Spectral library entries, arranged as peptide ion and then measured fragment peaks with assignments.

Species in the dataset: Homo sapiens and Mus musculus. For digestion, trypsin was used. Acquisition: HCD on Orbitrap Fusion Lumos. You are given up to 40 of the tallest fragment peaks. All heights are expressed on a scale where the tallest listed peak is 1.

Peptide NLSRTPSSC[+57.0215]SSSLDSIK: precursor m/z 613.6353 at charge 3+
147.113 / 0.13 (y1+); 155.118 / 0.06; 178.275 / 0.09; 183.113 / 0.11;
200.139 / 0.83 (a2+); 228.134 / 0.18 (b2+); 244.166 / 0.06; 347.229 / 0.13 (y3+);
362.538 / 0.14; 422.251 / 0.31; 422.502 / 0.25; 423.923 / 0.05;
433.255 / 0.07; 462.257 / 0.07 (y4+); 470.950 / 0.06; 513.964 / 0.06;
514.298 / 0.08; 572.315 / 0.06 (b5+); 575.339 / 0.08 (y5+); 662.372 / 0.20 (y6+);
749.404 / 0.32 (y7+); 756.400 / 0.11 (b7+); 763.372 / 0.06; 766.405 / 0.10;
788.377 / 0.05; 797.380 / 0.07 (y15-H2O++); 797.880 / 0.08 (y15-NH3++); 806.386 / 1.00 (y15++);
826.411 / 0.05 (b8-NH3+); 836.436 / 0.48 (y8+); 843.431 / 0.10 (b8+); 862.926 / 0.10 (y16++);
867.919 / 0.11; 953.503 / 0.07; 983.420 / 0.05; 996.465 / 0.14 (y9+);
1003.463 / 0.05 (b9+); 1083.499 / 0.08 (y10+); 1170.532 / 0.05 (y11+); 1265.540 / 0.05
Confidence in the match: high

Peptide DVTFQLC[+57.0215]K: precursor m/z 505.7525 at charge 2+
142.086 / 0.03; 147.113 / 0.06 (y1+); 169.097 / 0.03; 187.108 / 1.00 (a2+);
215.103 / 0.20 (b2+); 221.129 / 0.13 (internal TF-CO); 249.124 / 0.04 (internal TF); 270.145 / 0.02;
274.122 / 0.02 (internal LC[+57.0215]); 276.135 / 0.03 (internal FQ); 289.133 / 0.02 (y2-H2O+); 298.140 / 0.06 (b3-H2O+);
307.144 / 0.22 (y2+); 316.151 / 0.06 (b3+); 348.181 / 0.02 (y5++); 377.182 / 0.09 (internal TFQ);
389.700 / 0.02 (y6-H2O++); 398.705 / 0.03 (y6++); 402.181 / 0.02 (internal QLC[+57.0215]); 417.214 / 0.02;
420.228 / 0.18 (y3+); 439.044 / 0.03; 439.243 / 0.05; 439.445 / 0.03;
445.208 / 0.02 (b4-H2O+); 490.267 / 0.04 (internal TFQL); 496.748 / 0.06 (parent-H2O++); 530.276 / 0.06 (y4-H2O+);
531.260 / 0.11 (y4-NH3+); 548.286 / 0.22 (y4+); 644.338 / 0.02; 650.296 / 0.02;
695.354 / 0.31 (y5+); 700.881 / 0.02; 701.367 / 0.02; 778.391 / 0.02 (y6-H2O+);
779.376 / 0.02 (y6-NH3+); 796.401 / 0.89 (y6+); 796.466 / 0.02; 905.456 / 0.02
Confidence in the match: high

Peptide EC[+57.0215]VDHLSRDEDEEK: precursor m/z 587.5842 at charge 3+
147.113 / 0.07 (y1+); 244.075 / 0.04; 258.145 / 0.08 (y2-H2O+); 272.070 / 0.09 (b2-H2O+);
276.156 / 0.09 (y2+); 290.081 / 0.07 (b2+); 371.139 / 0.02 (b3-H2O+); 387.188 / 0.04 (y3-H2O+);
405.199 / 0.04 (y3+); 491.227 / 0.02 (y12+++); 504.218 / 0.07 (y8++); 524.291 / 0.02;
544.571 / 0.08 (y13+++); 547.739 / 0.02 (b9-H2O++); 560.760 / 0.09 (y9++); 575.579 / 0.07;
581.583 / 1.00 (parent-H2O+++); 595.230 / 0.03; 623.225 / 0.05 (b5-H2O+); 629.290 / 0.20 (y10++);
649.270 / 0.02 (y5+); 669.774 / 0.18 (b11-H2O++); 677.798 / 0.02 (y11-H2O++); 678.293 / 0.02 (y11-NH3++);
678.780 / 0.07 (b11++); 686.803 / 0.26 (y11++); 720.297 / 0.03; 727.332 / 0.03 (y12-H2O++);
734.295 / 0.18 (b12-H2O++); 736.337 / 0.29 (y12++); 743.300 / 0.07 (b12++); 784.819 / 0.02;
798.816 / 0.10 (b13-H2O++); 807.823 / 0.06 (b13++); 816.352 / 0.07 (y13++); 853.381 / 0.02;
968.408 / 0.02; 1007.428 / 0.02 (y8+); 1067.475 / 0.02; 1226.492 / 0.02
Confidence in the match: high

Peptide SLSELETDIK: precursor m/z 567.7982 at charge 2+
147.113 / 0.17 (y1+); 173.129 / 0.70 (a2+); 201.124 / 0.21 (b2+); 217.082 / 0.06 (internal SE);
260.197 / 0.19 (y2+); 300.120 / 0.04; 396.710 / 0.04; 476.272 / 0.07 (y4+);
500.783 / 0.11; 549.310 / 0.20; 558.315 / 0.19; 558.852 / 0.07;
598.833 / 0.08; 603.365 / 0.06; 605.315 / 0.14 (y5+); 649.863 / 0.04;
655.373 / 0.09; 661.036 / 0.04; 663.862 / 0.07; 675.284 / 0.04;
702.431 / 0.05; 703.429 / 0.07; 706.418 / 0.05; 718.399 / 0.26 (y6+);
720.403 / 0.13; 773.467 / 0.08; 776.945 / 0.09; 832.470 / 0.06;
840.992 / 0.07; 847.441 / 0.15 (y7+); 856.507 / 0.06; 874.516 / 0.12;
892.488 / 0.10; 903.503 / 0.06; 916.463 / 0.04 (y8-H2O+); 934.473 / 1.00 (y8+);
959.606 / 0.06; 987.601 / 0.08; 988.604 / 0.09; 1000.558 / 0.10
Confidence in the match: high